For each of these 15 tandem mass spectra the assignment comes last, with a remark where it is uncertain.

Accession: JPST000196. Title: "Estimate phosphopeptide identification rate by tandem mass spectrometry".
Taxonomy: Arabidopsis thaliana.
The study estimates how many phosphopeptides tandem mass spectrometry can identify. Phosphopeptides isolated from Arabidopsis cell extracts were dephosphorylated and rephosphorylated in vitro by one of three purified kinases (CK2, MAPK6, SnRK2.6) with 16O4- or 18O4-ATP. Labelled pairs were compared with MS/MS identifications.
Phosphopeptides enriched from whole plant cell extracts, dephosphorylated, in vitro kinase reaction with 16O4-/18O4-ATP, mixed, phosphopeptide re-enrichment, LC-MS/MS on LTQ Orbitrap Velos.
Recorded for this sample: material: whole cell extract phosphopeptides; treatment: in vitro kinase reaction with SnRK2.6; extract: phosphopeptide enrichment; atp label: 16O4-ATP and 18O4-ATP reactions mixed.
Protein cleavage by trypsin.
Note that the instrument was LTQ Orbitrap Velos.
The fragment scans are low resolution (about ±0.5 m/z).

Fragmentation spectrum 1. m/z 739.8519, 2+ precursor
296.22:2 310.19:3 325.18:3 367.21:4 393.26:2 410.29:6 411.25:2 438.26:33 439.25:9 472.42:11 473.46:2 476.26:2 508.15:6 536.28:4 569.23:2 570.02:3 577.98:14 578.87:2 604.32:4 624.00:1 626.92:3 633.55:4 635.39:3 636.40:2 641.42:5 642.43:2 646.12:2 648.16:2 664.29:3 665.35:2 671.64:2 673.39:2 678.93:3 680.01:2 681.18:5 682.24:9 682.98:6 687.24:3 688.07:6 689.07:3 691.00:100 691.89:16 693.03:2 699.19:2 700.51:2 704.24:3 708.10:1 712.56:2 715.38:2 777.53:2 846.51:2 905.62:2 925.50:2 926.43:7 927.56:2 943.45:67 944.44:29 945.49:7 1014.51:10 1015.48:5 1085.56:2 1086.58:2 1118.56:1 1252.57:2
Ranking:
1. LLS(ph)AAPNQQNQSK (0.99)
Observed mass: 1477.689 Da
Assignments: {"b3-H3PO4": 296.22, "b4-H3PO4": 367.21, "b5-H3PO4": 438.26, "b5-H3PO4+i": 439.25, "y8²⁺": 472.42, "y4": 476.26, "b5": 536.28, "y11-H3PO4²⁺": 577.98, "y5": 604.32, "y11²⁺": 626.92, "precursor-H3PO4²⁺": 691.00, "b8-H3PO4": 777.53, "y8-NH3": 926.43, "y8-NH3+i": 927.56, "y8": 943.45, "y8+i": 944.44, "y9": 1014.51, "y9+i": 1015.48, "y10": 1085.56, "y10+i": 1086.58, "y11": 1252.57}

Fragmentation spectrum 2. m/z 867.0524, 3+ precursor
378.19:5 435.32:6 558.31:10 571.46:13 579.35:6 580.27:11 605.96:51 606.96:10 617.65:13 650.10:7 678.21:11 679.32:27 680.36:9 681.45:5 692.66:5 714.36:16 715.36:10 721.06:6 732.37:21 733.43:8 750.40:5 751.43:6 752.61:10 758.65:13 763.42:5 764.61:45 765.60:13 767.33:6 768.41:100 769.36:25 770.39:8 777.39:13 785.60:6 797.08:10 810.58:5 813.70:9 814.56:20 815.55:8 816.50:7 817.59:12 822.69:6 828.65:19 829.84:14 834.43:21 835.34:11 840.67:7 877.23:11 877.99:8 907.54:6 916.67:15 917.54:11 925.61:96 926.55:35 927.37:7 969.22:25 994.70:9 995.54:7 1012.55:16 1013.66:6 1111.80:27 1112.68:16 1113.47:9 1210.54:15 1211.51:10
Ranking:
1. IPS(ph)PTSSPPPSSSSPPFHGSNSPDR (0.85)
Observed mass: 2598.135 Da
Assignments: {"b3": 378.19, "y8²⁺": 435.32, "b5-H2O": 558.31, "y11²⁺": 605.96, "y7-H2O": 714.36, "y7": 732.37, "y7+i": 733.43, "b7": 750.40, "y23-H3PO4³⁺": 764.61, "y16²⁺": 828.65, "precursor-H3PO4³⁺": 834.43, "y17²⁺": 877.23, "y18²⁺": 925.61, "y19²⁺": 969.22, "y20²⁺": 1012.55, "y22²⁺": 1111.80, "y11": 1210.54, "y11+i": 1211.51}

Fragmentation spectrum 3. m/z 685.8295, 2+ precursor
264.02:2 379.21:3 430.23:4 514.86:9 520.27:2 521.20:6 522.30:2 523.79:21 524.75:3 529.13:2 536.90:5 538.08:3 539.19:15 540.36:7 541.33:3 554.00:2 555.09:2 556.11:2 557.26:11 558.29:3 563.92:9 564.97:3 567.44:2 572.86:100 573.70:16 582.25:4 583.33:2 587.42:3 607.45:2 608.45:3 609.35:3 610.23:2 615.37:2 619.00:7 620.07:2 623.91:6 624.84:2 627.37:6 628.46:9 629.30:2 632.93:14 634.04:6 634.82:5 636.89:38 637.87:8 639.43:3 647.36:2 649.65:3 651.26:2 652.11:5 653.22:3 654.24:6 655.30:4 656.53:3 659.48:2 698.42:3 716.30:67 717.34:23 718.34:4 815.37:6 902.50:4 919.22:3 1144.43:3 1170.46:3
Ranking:
1. TVT(ph)SSVPGSLSQK (0.60)
2. TVTS(ph)SVPGSLSQK (0.30)
3. T(ph)VTSSVPGSLSQK (0.05)
Observed mass: 1369.644 Da
Assignments for the leading candidate: {"b5-NH3": 539.19, "b5-NH3+i": 540.36, "b5": 556.11, "b6-H3PO4": 557.26, "b6-H3PO4+i": 558.29, "precursor-H3PO4²⁺": 636.89, "b7-H3PO4": 654.24, "y7-H2O": 698.42, "y7": 716.30, "y7+i": 717.34, "y8": 815.37, "y9": 902.50, "y11": 1170.46}

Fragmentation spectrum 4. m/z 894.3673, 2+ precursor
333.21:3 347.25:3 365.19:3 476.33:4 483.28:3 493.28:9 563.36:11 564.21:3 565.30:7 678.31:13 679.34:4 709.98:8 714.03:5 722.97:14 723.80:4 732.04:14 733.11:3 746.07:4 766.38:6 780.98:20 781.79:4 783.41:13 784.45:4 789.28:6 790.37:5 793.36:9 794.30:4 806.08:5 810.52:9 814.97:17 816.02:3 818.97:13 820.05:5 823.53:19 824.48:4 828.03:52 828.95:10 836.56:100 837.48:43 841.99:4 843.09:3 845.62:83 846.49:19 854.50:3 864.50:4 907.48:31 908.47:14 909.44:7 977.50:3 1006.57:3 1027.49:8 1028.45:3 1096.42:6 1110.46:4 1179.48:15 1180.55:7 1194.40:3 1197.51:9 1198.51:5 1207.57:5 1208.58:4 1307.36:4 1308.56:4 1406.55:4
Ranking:
1. LNHQTS(ph)FSDDTESAR (0.85)
2. LNHQT(ph)SFSDDTESAR (0.05)
3. LNHQTSFS(ph)DDTESAR (0.05)
Observed mass: 1786.720 Da
Assignments for the leading candidate: {"y3": 333.21, "b3-H2O": 347.25, "b3": 365.19, "b4-NH3": 476.33, "b4": 493.28, "y5": 563.36, "y5+i": 564.21, "y6": 678.31, "b13-H3PO4²⁺": 722.97, "y13-H3PO4²⁺": 732.04, "y13²⁺": 780.98, "y7": 793.36, "y7+i": 794.30, "b7-H3PO4": 810.52, "precursor-H3PO4²⁺": 845.62, "b8-H2O": 977.50, "y9": 1027.49, "y9+i": 1028.45, "y10-H3PO4": 1096.42, "b9": 1110.46, "y10": 1194.40, "y11-H3PO4": 1197.51, "y11-H3PO4+i": 1198.51, "b10-H2O": 1207.57, "b11-H2O": 1308.56, "y12-NH3": 1406.55}

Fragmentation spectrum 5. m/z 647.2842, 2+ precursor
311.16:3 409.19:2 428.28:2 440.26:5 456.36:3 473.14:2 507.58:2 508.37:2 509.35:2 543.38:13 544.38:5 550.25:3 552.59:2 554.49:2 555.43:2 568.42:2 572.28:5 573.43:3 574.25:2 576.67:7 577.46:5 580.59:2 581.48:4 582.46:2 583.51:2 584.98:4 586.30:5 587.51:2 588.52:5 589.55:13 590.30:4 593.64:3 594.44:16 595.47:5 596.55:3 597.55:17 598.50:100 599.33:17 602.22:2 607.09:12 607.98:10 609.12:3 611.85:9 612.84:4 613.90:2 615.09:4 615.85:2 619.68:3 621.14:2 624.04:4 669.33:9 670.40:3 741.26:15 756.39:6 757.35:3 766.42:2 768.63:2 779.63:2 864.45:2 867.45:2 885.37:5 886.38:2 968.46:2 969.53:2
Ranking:
1. ART(ph)ESPSYFR (0.98)
Observed mass: 1292.554 Da
Assignments: {"b3-H3PO4": 311.16, "b4-H3PO4": 440.26, "y4": 572.28, "y4+i": 573.43, "precursor-H3PO4²⁺": 598.50, "b5-H2O": 607.09, "y9²⁺": 611.85, "y5": 669.33, "y5+i": 670.40, "y6": 756.39, "y6+i": 757.35, "y7": 885.37, "y7+i": 886.38, "y8-H3PO4": 968.46}

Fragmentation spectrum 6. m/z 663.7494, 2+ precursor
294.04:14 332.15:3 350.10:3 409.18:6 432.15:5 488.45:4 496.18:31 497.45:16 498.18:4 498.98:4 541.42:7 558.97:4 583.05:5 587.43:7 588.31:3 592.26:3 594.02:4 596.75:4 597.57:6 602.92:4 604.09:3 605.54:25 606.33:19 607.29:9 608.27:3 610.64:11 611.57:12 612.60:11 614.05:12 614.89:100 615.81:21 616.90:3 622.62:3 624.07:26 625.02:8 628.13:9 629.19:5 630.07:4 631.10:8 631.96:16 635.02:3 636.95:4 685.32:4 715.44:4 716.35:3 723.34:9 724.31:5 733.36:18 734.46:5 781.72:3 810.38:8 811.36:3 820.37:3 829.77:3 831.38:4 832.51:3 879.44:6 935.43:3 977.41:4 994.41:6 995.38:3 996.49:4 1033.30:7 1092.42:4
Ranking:
1. FSDS(ph)SVQSDM(ox)K (0.95)
Observed mass: 1325.484 Da
Assignments: {"y2": 294.04, "b3-H2O": 332.15, "b3": 350.10, "y3": 409.18, "y4": 496.18, "precursor-H3PO4²⁺": 614.89, "y6": 723.34, "y6+i": 724.31, "b7-H3PO4": 733.36, "b7-H3PO4+i": 734.46, "y7": 810.38, "y7+i": 811.36, "b8-H3PO4": 820.37, "b7": 831.38, "y8-H3PO4": 879.44, "b9-H3PO4": 935.43, "y8": 977.41, "y9-H3PO4": 994.41, "y9-H3PO4+i": 995.38, "b9": 1033.30, "y9": 1092.42}

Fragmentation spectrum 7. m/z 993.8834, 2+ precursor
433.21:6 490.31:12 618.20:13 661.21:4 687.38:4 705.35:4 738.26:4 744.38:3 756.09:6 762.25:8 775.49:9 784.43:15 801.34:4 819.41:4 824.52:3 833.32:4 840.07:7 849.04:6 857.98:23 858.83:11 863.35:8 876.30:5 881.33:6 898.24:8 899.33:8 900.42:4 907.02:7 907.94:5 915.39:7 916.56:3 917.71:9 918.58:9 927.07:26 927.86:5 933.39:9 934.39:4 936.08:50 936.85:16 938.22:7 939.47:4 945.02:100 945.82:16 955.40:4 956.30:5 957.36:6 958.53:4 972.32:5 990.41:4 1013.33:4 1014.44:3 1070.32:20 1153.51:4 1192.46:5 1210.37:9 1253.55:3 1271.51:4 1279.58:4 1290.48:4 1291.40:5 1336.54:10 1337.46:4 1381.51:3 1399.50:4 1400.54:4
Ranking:
1. SSFGS(ph)SGSGYGGGGGSGAGSGNR (0.35)
2. SSFGSSGS(ph)GYGGGGGSGAGSGNR (0.30)
3. SSFGSS(ph)GSGYGGGGGSGAGSGNR (0.20)
4. SSFGSSGSGYGGGGGS(ph)GAGSGNR (0.10)
Observed mass: 1985.752 Da
Assignments for the leading candidate: {"y4": 433.21, "y5": 490.31, "y7": 618.20, "y8-H2O": 687.38, "y8": 705.35, "y9-H2O": 744.38, "y9": 762.25, "y20-H3PO4²⁺": 784.43, "y10-H2O": 801.34, "y10": 819.41, "y20²⁺": 833.32, "y21-H3PO4²⁺": 857.98, "y11": 876.30, "b10-H3PO4": 899.33, "b10-H3PO4+i": 900.42, "y12-H2O": 915.39, "y12-H2O+i": 916.56, "y12": 933.39, "y12+i": 934.39, "precursor-H3PO4²⁺": 945.02, "b11-H3PO4": 956.30, "y13-H2O": 972.32, "y13": 990.41, "b12-H3PO4": 1013.33, "b13-H3PO4": 1070.32, "y14": 1153.51, "y15-H2O": 1192.46, "y15": 1210.37, "b16-H3PO4": 1271.51, "y16-H2O": 1279.58, "y17-H2O": 1336.54, "b18-H3PO4": 1399.50, "b18-H3PO4+i": 1400.54}

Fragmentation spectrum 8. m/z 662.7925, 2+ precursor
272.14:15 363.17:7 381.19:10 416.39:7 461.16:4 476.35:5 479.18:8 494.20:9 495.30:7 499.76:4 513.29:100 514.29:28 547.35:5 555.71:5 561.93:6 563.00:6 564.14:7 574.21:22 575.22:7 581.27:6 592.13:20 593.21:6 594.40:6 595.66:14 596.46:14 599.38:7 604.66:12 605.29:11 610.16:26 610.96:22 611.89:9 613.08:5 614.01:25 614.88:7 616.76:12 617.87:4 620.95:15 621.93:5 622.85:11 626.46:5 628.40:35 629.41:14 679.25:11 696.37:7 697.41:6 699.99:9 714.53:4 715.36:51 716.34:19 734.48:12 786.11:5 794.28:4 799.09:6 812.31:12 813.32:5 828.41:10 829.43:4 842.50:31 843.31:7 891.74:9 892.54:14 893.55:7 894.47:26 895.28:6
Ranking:
1. EVS(ph)TLSDPGSPR (0.85)
2. EVST(ph)LSDPGSPR (0.10)
Observed mass: 1323.570 Da
Assignments for the leading candidate: {"y2": 272.14, "b4-H2O": 479.18, "y10-H3PO4²⁺": 499.76, "y5": 513.29, "y5+i": 514.29, "b6-H3PO4": 599.38, "b5": 610.16, "precursor-H3PO4²⁺": 614.01, "y6": 628.40, "y6+i": 629.41, "b6-H2O": 679.25, "y7": 715.36, "y7+i": 716.34, "b7-H2O": 794.28, "b7": 812.31, "b7+i": 813.32, "y8": 828.41, "y8+i": 829.43}

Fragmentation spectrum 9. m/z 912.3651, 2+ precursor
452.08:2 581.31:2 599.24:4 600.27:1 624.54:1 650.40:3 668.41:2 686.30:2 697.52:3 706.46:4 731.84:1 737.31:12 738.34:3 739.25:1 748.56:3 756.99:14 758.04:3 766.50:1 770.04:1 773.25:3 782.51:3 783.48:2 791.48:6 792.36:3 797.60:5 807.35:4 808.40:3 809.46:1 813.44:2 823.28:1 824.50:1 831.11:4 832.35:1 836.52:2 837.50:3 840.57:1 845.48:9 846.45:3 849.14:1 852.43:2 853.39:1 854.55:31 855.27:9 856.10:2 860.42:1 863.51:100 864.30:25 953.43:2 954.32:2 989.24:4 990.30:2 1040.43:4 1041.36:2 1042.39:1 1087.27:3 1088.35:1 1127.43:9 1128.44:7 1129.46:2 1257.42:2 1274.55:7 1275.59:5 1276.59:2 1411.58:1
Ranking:
1. SGS(ph)THFSSTDSGNFQGK (0.75)
2. S(ph)GSTHFSSTDSGNFQGK (0.15)
3. SGST(ph)HFSSTDSGNFQGK (0.10)
Observed mass: 1822.716 Da
Assignments for the leading candidate: {"b5-H3PO4": 452.08, "b6-H3PO4": 599.24, "b6-H3PO4+i": 600.27, "y6": 650.40, "b7-H3PO4": 686.30, "y13²⁺": 706.46, "y7": 737.31, "y7+i": 738.34, "y14²⁺": 756.99, "b8-H3PO4": 773.25, "y15-H3PO4²⁺": 791.48, "precursor-H3PO4²⁺": 863.51, "b10-H3PO4": 989.24, "b10-H3PO4+i": 990.30, "y10": 1040.43, "y10+i": 1041.36, "b10": 1087.27, "b10+i": 1088.35, "y11": 1127.43, "y11+i": 1128.44, "y12": 1274.55, "y12+i": 1275.59}

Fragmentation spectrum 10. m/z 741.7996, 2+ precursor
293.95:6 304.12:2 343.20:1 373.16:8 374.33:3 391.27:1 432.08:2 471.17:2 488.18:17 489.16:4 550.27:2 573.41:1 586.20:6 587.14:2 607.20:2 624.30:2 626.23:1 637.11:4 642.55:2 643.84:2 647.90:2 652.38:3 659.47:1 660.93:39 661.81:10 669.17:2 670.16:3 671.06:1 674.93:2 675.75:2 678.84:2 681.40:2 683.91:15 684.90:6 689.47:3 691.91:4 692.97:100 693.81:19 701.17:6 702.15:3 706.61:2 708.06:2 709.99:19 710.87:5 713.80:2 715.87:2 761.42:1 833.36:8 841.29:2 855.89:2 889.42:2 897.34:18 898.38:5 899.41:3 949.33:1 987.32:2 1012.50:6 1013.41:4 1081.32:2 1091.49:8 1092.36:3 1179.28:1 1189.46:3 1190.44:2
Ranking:
1. RFS(ph)DSSVQSDM(ox)K (0.99)
Observed mass: 1481.585 Da
Assignments: {"y2": 293.95, "b3-H3PO4": 373.16, "b4-H3PO4": 488.18, "b4-H3PO4+i": 489.16, "b4": 586.20, "b4+i": 587.14, "y5": 624.30, "precursor-H3PO4²⁺": 692.97, "b7-H3PO4": 761.42, "b8-H3PO4": 889.42, "y8": 897.34, "y8+i": 898.38, "y9": 1012.50, "y9+i": 1013.41, "b10-H3PO4": 1091.49, "b10-H3PO4+i": 1092.36, "b10": 1189.46, "b10+i": 1190.44}

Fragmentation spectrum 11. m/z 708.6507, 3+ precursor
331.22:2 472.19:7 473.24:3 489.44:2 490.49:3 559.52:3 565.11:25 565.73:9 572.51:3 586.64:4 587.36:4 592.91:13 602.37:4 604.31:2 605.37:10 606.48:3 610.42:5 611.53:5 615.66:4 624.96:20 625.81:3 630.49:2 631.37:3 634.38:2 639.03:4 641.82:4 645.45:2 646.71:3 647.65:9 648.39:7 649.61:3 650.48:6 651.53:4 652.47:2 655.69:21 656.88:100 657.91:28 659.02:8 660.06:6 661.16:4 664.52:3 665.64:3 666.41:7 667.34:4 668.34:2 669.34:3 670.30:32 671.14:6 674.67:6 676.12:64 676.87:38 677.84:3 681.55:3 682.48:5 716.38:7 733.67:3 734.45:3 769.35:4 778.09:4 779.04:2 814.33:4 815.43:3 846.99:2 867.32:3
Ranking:
1. YS(ph)TPERPREPDEDVTPR (0.45)
2. YST(ph)PERPREPDEDVTPR (0.40)
Observed mass: 2122.930 Da
Assignments for the leading candidate: {"y4": 472.19, "y4+i": 473.24, "y14³⁺": 565.11, "y5": 587.36, "y15-H2O³⁺ or y15-NH3³⁺": 592.91, "b10²⁺": 647.65, "y11²⁺ or b11-H3PO4²⁺": 655.69, "precursor-H3PO4³⁺": 676.12}

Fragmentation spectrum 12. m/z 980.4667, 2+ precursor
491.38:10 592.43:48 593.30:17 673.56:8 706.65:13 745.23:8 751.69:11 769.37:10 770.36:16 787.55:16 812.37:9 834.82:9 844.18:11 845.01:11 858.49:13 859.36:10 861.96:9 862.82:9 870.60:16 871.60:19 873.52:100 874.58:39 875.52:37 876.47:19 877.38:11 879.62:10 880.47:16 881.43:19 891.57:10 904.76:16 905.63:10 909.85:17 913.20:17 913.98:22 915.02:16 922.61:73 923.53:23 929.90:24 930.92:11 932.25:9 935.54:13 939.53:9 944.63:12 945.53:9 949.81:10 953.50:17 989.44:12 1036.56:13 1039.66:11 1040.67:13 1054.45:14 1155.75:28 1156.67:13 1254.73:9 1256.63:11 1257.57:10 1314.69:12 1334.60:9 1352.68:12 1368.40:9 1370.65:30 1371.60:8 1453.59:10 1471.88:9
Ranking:
1. TTATNTGGTTT(ph)PAITTTAAK (0.95)
Source protein: Probable NAD(P)H dehydrogenase (quinone) FQR1-like 2 (At4g36750, O23207); Observed mass: 1958.919 Da
Assignments: {"y5": 491.38, "y6": 592.43, "y6+i": 593.30, "y17²⁺": 844.18, "y9": 873.52, "y9+i": 874.58, "y18²⁺": 879.62, "b11-H3PO4": 989.44, "y10-H2O": 1036.56, "y10": 1054.45, "y11": 1155.75, "y11+i": 1156.67, "y12": 1256.63, "y12+i": 1257.57, "y14-H2O": 1352.68, "y14": 1370.65, "y15": 1471.88}

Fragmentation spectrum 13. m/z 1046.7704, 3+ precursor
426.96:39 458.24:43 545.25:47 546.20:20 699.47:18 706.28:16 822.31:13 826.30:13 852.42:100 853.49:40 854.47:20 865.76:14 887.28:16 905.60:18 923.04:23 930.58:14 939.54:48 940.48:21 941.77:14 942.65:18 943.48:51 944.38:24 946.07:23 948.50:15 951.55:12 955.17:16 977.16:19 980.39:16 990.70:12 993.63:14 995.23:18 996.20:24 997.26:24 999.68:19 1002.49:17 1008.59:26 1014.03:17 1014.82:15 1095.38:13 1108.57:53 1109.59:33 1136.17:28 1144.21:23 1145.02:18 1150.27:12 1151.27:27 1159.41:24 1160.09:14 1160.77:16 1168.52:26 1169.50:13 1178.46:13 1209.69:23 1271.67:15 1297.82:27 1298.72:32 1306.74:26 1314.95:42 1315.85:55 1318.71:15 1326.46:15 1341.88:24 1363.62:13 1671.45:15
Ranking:
1. NNSNPNTTGGGGGGGSSS(ph)SAGTANDSPPLSPADR (0.25)
2. NNSNPNTTGGGGGGGSSSS(ph)AGTANDSPPLSPADR (0.20)
3. NNS(ph)NPNTTGGGGGGGSSSSAGTANDSPPLSPADR (0.20)
4. NNSNPNTTGGGGGGGSS(ph)SSAGTANDSPPLSPADR (0.10)
Observed mass: 3137.289 Da
Assignments for the leading candidate: {"y8²⁺": 426.96, "y4": 458.24, "y5": 545.25, "y5+i": 546.20, "y14²⁺": 699.47, "b20-H3PO4²⁺": 822.31, "b8-NH3": 826.30, "y8": 852.42, "y8+i": 853.49, "y18²⁺": 905.60, "y9": 939.54, "y9+i": 940.48, "b26-H3PO4²⁺": 1095.38, "b26²⁺": 1144.21, "y27-H3PO4²⁺": 1150.27, "y11": 1168.52, "y11+i": 1169.50, "b29²⁺ or y29-H2O²⁺": 1297.82, "y29²⁺": 1306.74}

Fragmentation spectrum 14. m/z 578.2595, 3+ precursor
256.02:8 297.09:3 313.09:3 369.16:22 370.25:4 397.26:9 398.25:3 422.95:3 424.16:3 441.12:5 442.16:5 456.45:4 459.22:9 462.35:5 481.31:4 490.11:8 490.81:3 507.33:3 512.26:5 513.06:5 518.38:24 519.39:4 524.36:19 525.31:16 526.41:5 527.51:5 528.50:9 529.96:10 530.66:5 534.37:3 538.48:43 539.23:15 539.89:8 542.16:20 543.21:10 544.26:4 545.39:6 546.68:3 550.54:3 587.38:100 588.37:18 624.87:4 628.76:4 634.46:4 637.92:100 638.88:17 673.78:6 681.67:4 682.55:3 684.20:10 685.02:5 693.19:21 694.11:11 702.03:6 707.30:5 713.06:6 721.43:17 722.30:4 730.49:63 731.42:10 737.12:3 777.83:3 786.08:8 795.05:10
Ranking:
1. GSEGQTPPGESRT(ph)PPR (0.80)
2. GSEGQTPPGES(ph)RTPPR (0.20)
Source protein: Probable inactive receptor kinase At2g26730 (At2g26730, O48788); Observed mass: 1731.757 Da
Assignments for the leading candidate: {"y3": 369.16, "y3+i": 370.25, "y6²⁺ or b9-H2O²⁺": 397.26, "b5": 459.22, "y10-H3PO4²⁺ or y9²⁺": 538.48, "b6-H2O": 542.16, "y10²⁺": 587.38, "y11²⁺": 637.92, "y13-H2O²⁺": 721.43, "y13²⁺": 730.49, "y14-H2O²⁺": 786.08, "y14²⁺": 795.05}

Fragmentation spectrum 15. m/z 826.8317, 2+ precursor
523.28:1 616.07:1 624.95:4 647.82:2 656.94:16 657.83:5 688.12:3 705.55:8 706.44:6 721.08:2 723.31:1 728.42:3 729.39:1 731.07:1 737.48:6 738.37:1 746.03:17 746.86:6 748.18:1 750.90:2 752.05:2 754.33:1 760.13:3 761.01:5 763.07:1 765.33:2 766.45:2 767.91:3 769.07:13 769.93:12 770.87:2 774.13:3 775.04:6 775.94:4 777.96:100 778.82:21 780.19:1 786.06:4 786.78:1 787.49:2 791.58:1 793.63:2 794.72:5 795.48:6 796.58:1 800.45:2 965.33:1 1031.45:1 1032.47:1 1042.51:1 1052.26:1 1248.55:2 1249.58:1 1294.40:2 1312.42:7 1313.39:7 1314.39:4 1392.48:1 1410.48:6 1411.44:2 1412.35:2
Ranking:
1. NKPGGFSSMGS(ph)M(ox)GSGR (0.75)
2. NKPGGFSSMGSM(ox)GS(ph)GR (0.10)
3. NKPGGFSS(ph)MGSM(ox)GSGR (0.10)
4. NKPGGFSSM(ox)GS(ph)MGSGR (0.05)
Observed mass: 1651.649 Da
Assignments for the leading candidate: {"y13²⁺ or y14-H3PO4²⁺": 656.94, "b7": 688.12, "y14²⁺": 705.55, "b8": 775.04, "precursor-H3PO4²⁺": 777.96, "y8-H3PO4": 780.19, "y14-H3PO4": 1312.42, "y14": 1410.48, "y14+i": 1411.44}